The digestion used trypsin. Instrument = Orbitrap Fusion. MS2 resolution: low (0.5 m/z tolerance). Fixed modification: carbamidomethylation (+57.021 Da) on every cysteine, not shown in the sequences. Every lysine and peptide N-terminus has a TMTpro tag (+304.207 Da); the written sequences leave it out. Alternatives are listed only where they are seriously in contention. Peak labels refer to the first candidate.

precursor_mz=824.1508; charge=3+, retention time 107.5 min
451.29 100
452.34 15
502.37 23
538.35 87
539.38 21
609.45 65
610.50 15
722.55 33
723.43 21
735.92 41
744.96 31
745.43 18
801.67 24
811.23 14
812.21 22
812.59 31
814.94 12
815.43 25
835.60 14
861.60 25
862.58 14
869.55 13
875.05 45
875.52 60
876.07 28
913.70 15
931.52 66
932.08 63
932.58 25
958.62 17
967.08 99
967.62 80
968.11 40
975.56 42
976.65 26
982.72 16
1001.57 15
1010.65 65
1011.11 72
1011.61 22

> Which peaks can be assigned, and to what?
[(451.29, "y_1 +K"), (538.35, "y_2 +S"), (609.45, "y_3 +A"), (722.55, "y_4 +I"), (835.60, "y_5 +I"), (982.72, "y_6 +F"), (861.60, "b_5"), (975.56, "b_6 +N"), (744.96, "b_11(2+)"), (875.05, "b_13(2+) +FI"), (931.52, "b_14(2+) +I"), (967.08, "b_15(2+) +A"), (1010.65, "b_16(2+) +S"), (735.92, "b_11-18(2+)"), (1001.57, "b_16-18(2+)"), (452.34, "y_1+i"), (539.38, "y_2+i"), (610.50, "y_3+i"), (862.58, "b_5+i")]

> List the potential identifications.
TLTQLNPESSLFIIASK - 0.99